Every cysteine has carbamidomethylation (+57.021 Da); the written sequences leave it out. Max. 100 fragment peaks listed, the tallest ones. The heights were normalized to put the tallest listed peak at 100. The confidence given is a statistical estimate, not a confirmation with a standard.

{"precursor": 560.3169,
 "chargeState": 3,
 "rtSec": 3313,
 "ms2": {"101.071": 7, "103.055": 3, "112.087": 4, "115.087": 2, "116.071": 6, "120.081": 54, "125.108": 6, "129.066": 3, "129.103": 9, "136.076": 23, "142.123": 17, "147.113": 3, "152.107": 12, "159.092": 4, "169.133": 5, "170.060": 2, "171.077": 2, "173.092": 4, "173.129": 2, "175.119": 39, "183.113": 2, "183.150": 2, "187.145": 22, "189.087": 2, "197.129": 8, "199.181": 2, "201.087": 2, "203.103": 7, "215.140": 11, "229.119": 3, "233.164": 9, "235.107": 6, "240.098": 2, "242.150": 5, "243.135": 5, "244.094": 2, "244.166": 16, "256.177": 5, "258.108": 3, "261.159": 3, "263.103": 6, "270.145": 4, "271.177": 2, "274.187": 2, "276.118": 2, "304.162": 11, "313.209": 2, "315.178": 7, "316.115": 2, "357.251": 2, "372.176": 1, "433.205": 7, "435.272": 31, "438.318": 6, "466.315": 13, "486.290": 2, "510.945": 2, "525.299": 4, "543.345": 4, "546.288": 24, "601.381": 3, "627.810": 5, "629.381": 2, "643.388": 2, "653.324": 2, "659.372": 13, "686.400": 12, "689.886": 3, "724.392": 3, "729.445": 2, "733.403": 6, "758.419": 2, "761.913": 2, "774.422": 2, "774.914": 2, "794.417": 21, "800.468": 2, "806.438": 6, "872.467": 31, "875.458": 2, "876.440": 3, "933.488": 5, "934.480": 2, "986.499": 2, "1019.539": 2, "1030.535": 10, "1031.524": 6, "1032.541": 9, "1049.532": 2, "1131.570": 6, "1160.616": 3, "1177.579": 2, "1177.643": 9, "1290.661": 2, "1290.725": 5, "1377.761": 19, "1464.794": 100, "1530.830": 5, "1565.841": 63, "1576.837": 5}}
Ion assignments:
101.071 immonium Q
112.087 immonium R-NH3
120.081 immonium F
171.077 internal TS-H2O
175.119 y1
187.145 a2
189.087 internal TS
197.129 b2-H2O
215.140 b2
233.164 internal FI-CO
235.107 internal FD-CO
242.150 internal LQ
258.108 internal TSS-H2O
261.159 internal FI
263.103 internal FD
271.177 y2-NH3
276.118 internal TSS
435.272 y3
525.299 y8(2+)
724.392 y12-NH3(2+)
774.422 y13-H2O(2+)
774.914 y13-NH3(2+)
794.417 y6
933.488 y7-NH3
1160.616 y9-NH3
1177.643 y9
1290.725 y10
1377.761 y11
1464.794 y12
1565.841 y13
Ranking:
1. LTSSLQVRPFDFIR (confidence 0.99)
Theoretical neutral mass: 1677.9202 Da; Mass error: +5.1 ppm; Matched intensity: 54%; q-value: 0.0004; Measured neutral mass: 1677.929 Da
Likely also present: RVPLYGADFLIEER, charge 3, m/z 559.97; its peaks: b2 256.177, y2 304.162, y3 433.205, b4 466.315, y4 546.288, y5 659.372, b6 686.400, y6 806.438, b8 872.467, y9 1049.532

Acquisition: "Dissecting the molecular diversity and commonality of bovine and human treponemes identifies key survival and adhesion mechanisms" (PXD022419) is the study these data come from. Sample conditions: organism: Treponema pedis; material: cell pellet. For digestion, trypsin was used. Instrument = Q Exactive.